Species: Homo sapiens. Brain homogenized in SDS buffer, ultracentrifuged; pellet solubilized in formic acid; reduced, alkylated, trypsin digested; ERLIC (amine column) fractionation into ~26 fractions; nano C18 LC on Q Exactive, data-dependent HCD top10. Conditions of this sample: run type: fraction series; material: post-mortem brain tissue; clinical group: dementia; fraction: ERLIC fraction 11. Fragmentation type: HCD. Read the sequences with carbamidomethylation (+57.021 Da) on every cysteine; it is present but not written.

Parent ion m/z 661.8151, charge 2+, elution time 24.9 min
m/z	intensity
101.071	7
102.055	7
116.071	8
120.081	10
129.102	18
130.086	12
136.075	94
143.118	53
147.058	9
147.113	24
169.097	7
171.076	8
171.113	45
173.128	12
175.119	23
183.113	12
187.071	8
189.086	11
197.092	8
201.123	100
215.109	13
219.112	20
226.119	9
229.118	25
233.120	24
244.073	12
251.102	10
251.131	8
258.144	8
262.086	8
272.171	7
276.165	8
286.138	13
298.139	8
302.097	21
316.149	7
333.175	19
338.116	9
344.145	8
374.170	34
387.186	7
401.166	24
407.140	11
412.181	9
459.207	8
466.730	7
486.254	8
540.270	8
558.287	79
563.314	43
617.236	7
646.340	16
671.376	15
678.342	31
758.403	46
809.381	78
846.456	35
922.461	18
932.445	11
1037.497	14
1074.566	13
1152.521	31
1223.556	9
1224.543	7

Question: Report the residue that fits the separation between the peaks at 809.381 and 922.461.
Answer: gap=113.080; residue=leucine or isoleucine (L/I); residue mass=113.084

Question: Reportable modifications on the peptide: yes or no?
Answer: Nope.

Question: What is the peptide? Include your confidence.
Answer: {"VADDIMDSSLTR": "very strong, 99%"}

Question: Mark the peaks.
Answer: 175.119 [y1 +R]; 276.165 [y2 +T]; 563.314 [y5 +SSL]; 678.342 [y6 +D]; 809.381 [y7 +M]; 922.461 [y8 +I]; 1037.497 [y9 +D]; 1152.521 [y10 +D]; 1223.556 [y11 +A]; 171.113 [b2 +VA]; 286.138 [b3 +D]; 401.166 [b4 +D]; 143.118 [a2]; 258.144 [a3]; 302.097 [internal-ADD]; 344.145 [internal-DDI]